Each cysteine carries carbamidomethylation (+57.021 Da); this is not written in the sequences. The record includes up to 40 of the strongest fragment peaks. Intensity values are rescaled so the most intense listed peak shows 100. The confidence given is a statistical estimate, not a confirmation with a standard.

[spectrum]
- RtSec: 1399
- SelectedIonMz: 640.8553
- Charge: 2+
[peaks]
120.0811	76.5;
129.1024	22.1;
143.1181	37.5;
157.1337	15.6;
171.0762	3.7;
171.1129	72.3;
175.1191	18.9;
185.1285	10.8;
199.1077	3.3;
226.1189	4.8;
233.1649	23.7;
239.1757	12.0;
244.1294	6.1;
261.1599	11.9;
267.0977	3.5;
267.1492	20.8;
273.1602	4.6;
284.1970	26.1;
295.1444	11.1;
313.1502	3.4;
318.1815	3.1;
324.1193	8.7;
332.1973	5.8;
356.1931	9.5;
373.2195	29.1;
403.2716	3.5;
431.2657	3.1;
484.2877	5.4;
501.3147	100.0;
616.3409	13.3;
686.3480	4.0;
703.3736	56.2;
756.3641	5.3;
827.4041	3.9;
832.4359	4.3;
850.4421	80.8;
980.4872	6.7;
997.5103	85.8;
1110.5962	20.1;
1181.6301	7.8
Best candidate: VAIFFSDKPTR - confident, 99%
Molecular formula: C60H93N15O16
Theoretical neutral mass: 1279.6925 Da
Mass error: +2.8 ppm
Share of listed intensity explained: 91%
Protein: Collagen alpha-3(VI) chain (COL6A3, A0A5F5PTP6)
Assignments: y4 = 501.3147, y8 = 997.5103, y7 = 850.4421, immonium F = 120.0811, b2 = 171.1129, y6 = 703.3736, a2 = 143.1181, y3 = 373.2195, b3 = 284.1970, IF-CO internal = 233.1649, FF-CO internal = 267.1492, y9 = 1110.5962, y1 = 175.1191, AI-CO internal = 157.1337, y5 = 616.3409, IF internal = 261.1599, FF internal = 295.1444, AI internal = 185.1285, y3-NH3 = 356.1931, y10 = 1181.6301, y8-NH3 = 980.4872, DK internal = 244.1294, AIF internal = 332.1973, y4-NH3 = 484.2877, y7-H2O = 832.4359, y6-NH3 = 686.3480, a4 = 403.2716, PT internal = 199.1077, b4 = 431.2657

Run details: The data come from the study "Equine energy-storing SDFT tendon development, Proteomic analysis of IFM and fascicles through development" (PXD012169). Biological source: Equus caballus. Sample details: material: superficial digital flexor tendon fascicles; time: 1-2 years. The peptides result from digestion with trypsin. Tandem mass spectra were obtained on Q Exactive.